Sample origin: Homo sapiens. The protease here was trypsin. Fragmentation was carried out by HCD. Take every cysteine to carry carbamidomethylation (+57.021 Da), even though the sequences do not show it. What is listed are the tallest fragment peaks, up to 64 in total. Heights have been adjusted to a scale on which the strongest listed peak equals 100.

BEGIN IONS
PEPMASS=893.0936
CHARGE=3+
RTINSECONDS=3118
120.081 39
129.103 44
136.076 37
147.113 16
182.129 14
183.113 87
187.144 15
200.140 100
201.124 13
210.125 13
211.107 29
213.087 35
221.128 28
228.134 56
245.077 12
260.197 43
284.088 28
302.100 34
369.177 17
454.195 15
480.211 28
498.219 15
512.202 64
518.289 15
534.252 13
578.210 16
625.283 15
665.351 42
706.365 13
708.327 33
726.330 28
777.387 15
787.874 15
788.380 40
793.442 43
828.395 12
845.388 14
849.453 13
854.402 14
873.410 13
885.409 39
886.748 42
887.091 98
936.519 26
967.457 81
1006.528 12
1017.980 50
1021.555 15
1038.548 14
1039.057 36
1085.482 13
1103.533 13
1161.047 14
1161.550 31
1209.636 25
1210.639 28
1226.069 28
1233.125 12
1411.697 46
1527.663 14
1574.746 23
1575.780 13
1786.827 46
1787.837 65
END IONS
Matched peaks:
* 120.081 = imm. F
* 129.103 = y1-H2O
* 136.076 = imm. Y
* 147.113 = y1
* 200.140 = a2
* 210.125 = b2-H2O
* 211.107 = b2-NH3
* 213.087 = PD internal
* 228.134 = b2
* 245.077 = ED internal
* 260.197 = y2
* 284.088 = EDG-H2O internal
* 302.100 = EDG internal
* 454.195 = b4-H2O
* 512.202 = b5-NH3
* 534.252 = KFEE internal
* 578.210 = PDYSD internal
* 625.283 = b6-NH3
* 665.351 = y5
* 726.330 = b7-NH3
* 787.874 = y13^2
* 788.380 = y13^2+i
* 793.442 = y6
* 845.388 = y14^2
* 873.410 = b8-NH3
* 885.409 = y15-NH3^2
* 886.748 = precursor-H2O^3
* 887.091 = precursor-NH3^3
* 967.457 = y16^2
* 1017.980 = y17^2
* 1021.555 = y8
* 1085.482 = b10-NH3
* 1209.636 = y10
* 1210.639 = y10+i
* 1411.697 = y12
* 1574.746 = y13
* 1786.827 = y15
* 1787.837 = y15+i
Assignment: QVEDGLTFPDYSDSTEVKFEELK via the M+1 peak, 90%
Mods: none
Elemental formula: C119H178N26O44
Theoretical neutral mass: 2675.2490 Da
Matched intensity: 72%
Protein match: Lysine-specific demethylase 4A (KDM4A, O75164)
Species: Homo sapiens
Residues whose order the peaks leave open: Q1-V2, E3-L6, S12-D13, S14-T15, E16-V17, F19-E21